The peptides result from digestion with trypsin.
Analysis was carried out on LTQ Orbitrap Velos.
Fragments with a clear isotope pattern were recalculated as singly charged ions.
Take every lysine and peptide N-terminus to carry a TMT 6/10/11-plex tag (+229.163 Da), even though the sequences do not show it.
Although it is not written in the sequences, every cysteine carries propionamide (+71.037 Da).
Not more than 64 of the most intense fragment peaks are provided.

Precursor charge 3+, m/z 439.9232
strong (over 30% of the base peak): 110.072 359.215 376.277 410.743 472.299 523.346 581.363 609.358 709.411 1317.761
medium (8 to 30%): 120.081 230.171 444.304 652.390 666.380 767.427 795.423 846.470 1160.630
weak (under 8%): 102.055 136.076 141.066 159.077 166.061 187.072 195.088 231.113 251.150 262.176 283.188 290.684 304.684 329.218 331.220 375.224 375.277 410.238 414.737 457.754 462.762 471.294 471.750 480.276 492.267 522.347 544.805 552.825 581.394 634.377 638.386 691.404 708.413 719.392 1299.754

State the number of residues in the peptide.
The peptide has 7 residues.

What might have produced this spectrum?
ELHGEFK
Probability: 99%

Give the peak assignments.
immonium E at 102.055 | immonium H at 110.072 | immonium F at 120.081 | internal GE-CO at 159.077 | internal GE at 187.072 | internal HG at 195.088 | cleaved tag at 230.171 | internal LH at 251.150 | y2^2 at 262.176 | a1 at 331.220 | b1 at 359.215 | y1 at 376.277 | y5-H2O^2 at 414.737 | a2 at 444.304 | b6^2 at 471.750 | b2 at 472.299 | y6^2 at 480.276 | y2 at 523.346 | a3 at 581.363 | b3 at 609.358 | y3-H2O at 634.377 | a4 at 638.386 | y3 at 652.390 | b4 at 666.380 | y4-H2O at 691.404 | y4 at 709.411 | a5 at 767.427 | b5 at 795.423 | y5 at 846.470 | p at 1317.761

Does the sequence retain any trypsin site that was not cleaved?
No missed sites.

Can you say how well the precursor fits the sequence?
m/z calculated: 439.9238. Resulting error: -1.3 ppm.

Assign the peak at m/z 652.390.
It is y3 at m/z 652.390: the last 3 residues (EFK), charge 1+.

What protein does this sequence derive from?
Neuronal membrane glycoprotein M6-b (Gpm6b, P35803), residues 158 to 164.